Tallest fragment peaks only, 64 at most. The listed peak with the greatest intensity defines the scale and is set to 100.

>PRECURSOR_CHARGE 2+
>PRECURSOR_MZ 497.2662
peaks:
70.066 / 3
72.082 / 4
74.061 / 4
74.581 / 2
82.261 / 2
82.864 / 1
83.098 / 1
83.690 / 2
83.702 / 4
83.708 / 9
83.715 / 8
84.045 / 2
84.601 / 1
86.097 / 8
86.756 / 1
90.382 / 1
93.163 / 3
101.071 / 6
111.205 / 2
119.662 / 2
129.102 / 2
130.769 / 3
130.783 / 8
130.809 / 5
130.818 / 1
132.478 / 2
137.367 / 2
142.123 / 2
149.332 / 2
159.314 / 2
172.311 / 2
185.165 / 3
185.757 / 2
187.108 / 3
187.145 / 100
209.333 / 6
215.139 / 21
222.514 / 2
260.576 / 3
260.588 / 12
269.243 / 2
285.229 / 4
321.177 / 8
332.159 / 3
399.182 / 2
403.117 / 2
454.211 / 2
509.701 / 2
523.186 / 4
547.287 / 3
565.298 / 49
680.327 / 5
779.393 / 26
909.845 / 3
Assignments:
187.145: a2
565.298: y5
779.393: y7
215.139: b2
321.177: y3
86.097: imm(L/I)
680.327: y6
74.061: a1
72.082: imm(V)
70.066: imm(P)
547.287: y5-H2O
332.159: int PFS
129.102: y1-H2O
Ranking:
- TIVDPFSSK [very strong]
Modifications: none; Share of listed intensity explained: 65%; Backbone bonds with an ion: 4 of 8; Protein: Structural maintenance of chromosomes protein 3 (SMC3, Q9UQE7); Protein positions: 18-26; Taxon: Homo sapiens; Neutral mass: 992.518 Da; Residues whose order the peaks leave open: T1-I2, P5-F6, S7-K9

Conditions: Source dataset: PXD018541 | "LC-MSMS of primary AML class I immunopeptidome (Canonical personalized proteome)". Organism(s): Homo sapiens. Sample details: material: leukemic blasts; clinical group: acute myeloid leukemia; extract: MHC class I peptides. Digestion: none; peptides measured without protease treatment. For these measurements the instrument was Q Exactive HF.